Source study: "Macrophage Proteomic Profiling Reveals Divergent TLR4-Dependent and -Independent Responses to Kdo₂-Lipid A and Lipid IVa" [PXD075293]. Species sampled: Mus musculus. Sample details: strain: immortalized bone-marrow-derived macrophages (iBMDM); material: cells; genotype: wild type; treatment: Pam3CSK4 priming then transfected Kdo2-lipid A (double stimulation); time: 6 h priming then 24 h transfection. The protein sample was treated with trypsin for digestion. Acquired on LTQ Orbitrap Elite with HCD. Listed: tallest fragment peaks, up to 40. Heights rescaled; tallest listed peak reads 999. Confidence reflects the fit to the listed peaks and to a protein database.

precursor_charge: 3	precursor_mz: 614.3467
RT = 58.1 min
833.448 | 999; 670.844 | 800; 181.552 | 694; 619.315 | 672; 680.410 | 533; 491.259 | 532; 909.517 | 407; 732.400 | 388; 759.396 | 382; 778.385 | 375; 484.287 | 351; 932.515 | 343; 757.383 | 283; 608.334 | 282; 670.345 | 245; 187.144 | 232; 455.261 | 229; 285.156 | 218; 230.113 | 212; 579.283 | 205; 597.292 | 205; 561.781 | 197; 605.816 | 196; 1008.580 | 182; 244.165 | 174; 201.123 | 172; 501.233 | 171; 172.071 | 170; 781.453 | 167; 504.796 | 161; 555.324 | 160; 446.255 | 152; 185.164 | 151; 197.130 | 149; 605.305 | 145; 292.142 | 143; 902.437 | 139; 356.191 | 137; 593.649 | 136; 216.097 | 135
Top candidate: KAGVGAPVTQVTLQSTQR (0.90)
Mods: none; Molecular formula: C78H137N25O26; Precursor mass error: +0.9 ppm; Bonds covered: 8 of 17; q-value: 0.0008; Source protein: Plectin (Plec, Q9QXS1); Location: 641-658; Organism: Mus musculus; Specificity: one end was not made by the enzyme; Order not shown by the fragments: K1-A6, P7-V8, S15-R18
Explained peaks: 491.26 is y4+, 619.32 is y5+, 732.40 is y6+, 833.45 is y7+, 932.52 is y8+, 484.29 is b6+, 680.41 is b8+, 781.45 is b9+, 909.52 is b10+, 455.26 is b10++, 1008.58 is b11+, 504.80 is b11++, 555.32 is b12++, 446.26 is b10-H2O++, 197.13 is internal-PV, 201.12 is internal-VT, 216.10 is internal-QS, 230.11 is internal-TQ, 285.16 is internal-AGVG